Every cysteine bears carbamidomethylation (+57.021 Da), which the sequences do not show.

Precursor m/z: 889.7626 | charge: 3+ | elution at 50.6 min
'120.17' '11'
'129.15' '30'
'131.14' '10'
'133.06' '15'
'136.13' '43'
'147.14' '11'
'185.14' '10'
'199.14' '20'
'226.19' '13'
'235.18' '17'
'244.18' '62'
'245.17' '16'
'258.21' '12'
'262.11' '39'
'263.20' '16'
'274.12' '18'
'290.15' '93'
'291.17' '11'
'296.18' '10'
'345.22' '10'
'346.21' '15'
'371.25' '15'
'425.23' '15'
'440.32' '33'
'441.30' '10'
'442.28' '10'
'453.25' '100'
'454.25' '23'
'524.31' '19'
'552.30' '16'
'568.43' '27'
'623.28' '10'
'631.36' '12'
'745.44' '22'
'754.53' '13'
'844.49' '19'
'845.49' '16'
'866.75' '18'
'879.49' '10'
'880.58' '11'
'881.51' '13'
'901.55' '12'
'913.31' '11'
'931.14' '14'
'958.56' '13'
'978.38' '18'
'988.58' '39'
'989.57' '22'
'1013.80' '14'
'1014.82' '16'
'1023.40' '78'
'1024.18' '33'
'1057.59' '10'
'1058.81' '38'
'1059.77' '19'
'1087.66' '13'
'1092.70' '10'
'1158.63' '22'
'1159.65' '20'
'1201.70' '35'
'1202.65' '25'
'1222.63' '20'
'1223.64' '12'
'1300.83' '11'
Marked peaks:
y1	147.14
y2	244.18
y4	440.32
y5	568.43
y7	754.53
y8	901.55
y9	988.58
y10	1087.66
y11	1201.70
y12	1300.83
y16^2	866.75
y17^2	931.14
y19^2	1023.40
y20^2	1058.81
b2	290.15
b3	453.25
b4	552.30
b5	623.28
y1-18	129.15
y2-18	226.19
a1	133.06
a2	262.11
a3	425.23
F immonium	120.17
Y immonium	136.13
y4 iso1	441.30
b3 iso1	454.25
y9 iso1	989.57
y11 iso1	1202.65
Assignment: CEYVAPSEGPYNVNVSFADKPVPK (high)
PTMs: only the fixed ones; Monoisotopic mass: 2666.2687 Da; Precursor mass error: -1.0 ppm; Bonds covered: 16 of 23; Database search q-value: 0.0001; Measured neutral mass: 2666.266 Da; Order not shown by the fragments: C1-E2, P6-S7, G9-N12, A18-D19, P21-V22

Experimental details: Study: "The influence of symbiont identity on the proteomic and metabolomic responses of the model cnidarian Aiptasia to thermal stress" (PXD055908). Sample origin: Exaiptasia diaphana. The enzyme used for digestion was trypsin. The fragmentation method was HCD, and the measurements were made on Orbitrap Fusion Lumos. Fragment tolerance: 0.5 m/z.